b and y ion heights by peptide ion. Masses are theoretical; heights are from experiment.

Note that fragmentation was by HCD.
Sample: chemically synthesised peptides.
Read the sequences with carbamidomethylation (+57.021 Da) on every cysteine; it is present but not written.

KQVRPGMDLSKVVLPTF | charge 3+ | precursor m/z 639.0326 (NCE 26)
166.09 / 46% <y1>
364.19 / 69% <y3>
670.38 / 15% <b12²⁺>
719.91 / 31% <b13²⁺>
776.46 / 100% <b14²⁺>
829.97 / 8% <y15²⁺>
875.51 / 31% <b16²⁺>
894.00 / 23% <y16²⁺>

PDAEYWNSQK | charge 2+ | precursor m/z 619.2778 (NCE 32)
147.11 / 42% <y1>
213.09 / 100% <b2>
275.17 / 7% <y2>
284.12 / 53% <b3>
362.20 / 31% <y3>
413.17 / 44% <b4>
476.25 / 36% <y4>
576.23 / 19% <b5>
662.33 / 46% <y5>
762.31 / 7% <b6>
825.39 / 59% <y6>
954.43 / 29% <y7>
1025.47 / 68% <y8>
1140.50 / 68% <y9>

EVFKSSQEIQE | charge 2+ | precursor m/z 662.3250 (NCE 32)
148.06 / 31% <y1>
229.12 / 33% <b2>
276.12 / 86% <y2>
389.20 / 14% <y3>
806.40 / 29% <b7>
935.45 / 100% <b8>
948.46 / 27% <y8>
1048.53 / 33% <b9>
1095.53 / 14% <y9>

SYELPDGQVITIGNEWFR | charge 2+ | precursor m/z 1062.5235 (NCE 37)
175.12 / 17% <y1>
251.10 / 100% <b2>
322.19 / 6% <y2>
380.15 / 53% <b3>
493.23 / 3% <b4>
508.27 / 17% <y3>
637.31 / 5% <y4>
751.35 / 6% <y5>
808.37 / 41% <y6>
890.39 / 1% <b8>
921.46 / 17% <y7>
989.46 / 2% <b9>
1022.51 / 47% <y8>
1135.59 / 39% <y9>
1234.66 / 20% <y10>
1362.72 / 4% <y11>
1419.74 / 23% <y12>
1534.76 / 6% <y13>
1631.82 / 34% <y14>
1744.90 / 1% <y15>

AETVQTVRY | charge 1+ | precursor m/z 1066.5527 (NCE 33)
201.09 / 10% <b2>
302.13 / 49% <b3>
338.18 / 18% <y2>
401.20 / 22% <b4>
437.25 / 21% <y3>
529.26 / 17% <b5>
538.30 / 12% <y4>
630.31 / 21% <b6>
666.36 / 14% <y5>
729.38 / 8% <b7>
765.43 / 10% <y6>
866.47 / 100% <y7>
885.48 / 47% <b8>

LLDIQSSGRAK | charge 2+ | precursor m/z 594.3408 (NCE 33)
147.11 / 4% <y1>
218.15 / 2% <y2>
227.18 / 30% <b2>
303.17 / 2% <y6²⁺>
342.20 / 87% <b3>
367.20 / 6% <y7²⁺>
374.25 / 1% <y3>
423.74 / 11% <y8²⁺>
431.27 / 7% <y4>
455.29 / 4% <b4>
481.26 / 14% <y9²⁺>
518.30 / 21% <y5>
537.80 / 13% <y10²⁺>
605.34 / 89% <y6>
733.40 / 100% <y7>
846.48 / 41% <y8>
961.51 / 91% <y9>
970.53 / 2% <b9>
1074.59 / 10% <y10>

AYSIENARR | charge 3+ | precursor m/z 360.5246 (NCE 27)
175.12 / 6% <y1>
235.11 / 4% <b2>
258.65 / 6% <y4²⁺>
323.17 / 4% <y5²⁺>
379.72 / 8% <y6²⁺>
423.23 / 100% <y7²⁺>
504.76 / 18% <y8²⁺>
516.30 / 1% <y4>
645.34 / 3% <y5>

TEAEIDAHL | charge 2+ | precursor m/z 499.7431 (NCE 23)
231.10 / 63% <b2>
269.16 / 5% <y2>
302.13 / 12% <b3>
340.20 / 6% <y3>
384.70 / 2% <y7²⁺>
431.18 / 7% <b4>
434.20 / 2% <b8²⁺>
449.22 / 1% <y8²⁺>
455.22 / 11% <y4>
544.26 / 1% <b5>
568.31 / 17% <y5>
697.35 / 20% <y6>
768.39 / 100% <y7>
897.43 / 4% <y8>